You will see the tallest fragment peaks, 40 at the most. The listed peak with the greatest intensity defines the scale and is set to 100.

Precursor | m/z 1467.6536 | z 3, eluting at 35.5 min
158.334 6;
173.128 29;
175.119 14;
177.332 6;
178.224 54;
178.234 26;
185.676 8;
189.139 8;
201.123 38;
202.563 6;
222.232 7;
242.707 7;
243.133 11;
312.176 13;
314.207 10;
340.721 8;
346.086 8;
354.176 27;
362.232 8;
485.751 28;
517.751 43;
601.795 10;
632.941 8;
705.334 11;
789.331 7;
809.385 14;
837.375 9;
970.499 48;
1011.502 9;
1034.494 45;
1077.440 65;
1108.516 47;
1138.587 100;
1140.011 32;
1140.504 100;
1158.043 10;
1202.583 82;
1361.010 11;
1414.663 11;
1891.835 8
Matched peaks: 175.12 (y1 +R) | 312.18 (y2 +H) | 809.39 (y7) | 1034.49 (y10 +PGA) | 517.75 (y10^2) | 1202.58 (y12 +PA) | 601.80 (y12^2) | 1414.66 (y14 +PD) | 1140.01 (y21^2) | 201.12 (b2 +SL) | 314.21 (b3 +L) | 970.50 (y10-CH4SO) | 485.75 (y10-CH4SO^2) | 1138.59 (y12-CH4SO) | 173.13 (a2) | 346.09 (DDD internal) | 354.18 (PQQ internal) | 705.33 (PQQGFF internal)
ID: SLLEDDDMGDLVDAEEYLVPQQGFFC(cam)PDPAPGAGGM(ox)VHHR (0.60)
Precursor neutral mass: 4399.939 Da

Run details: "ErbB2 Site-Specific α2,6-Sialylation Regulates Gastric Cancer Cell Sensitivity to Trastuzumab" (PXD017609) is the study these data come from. The origin of the sample is Homo sapiens. Conditions of this sample: material: ErbB2 immunoprecipitate, gel band. The proteins had been digested by trypsin. MS2 spectra: HCD, acquired on Orbitrap Fusion.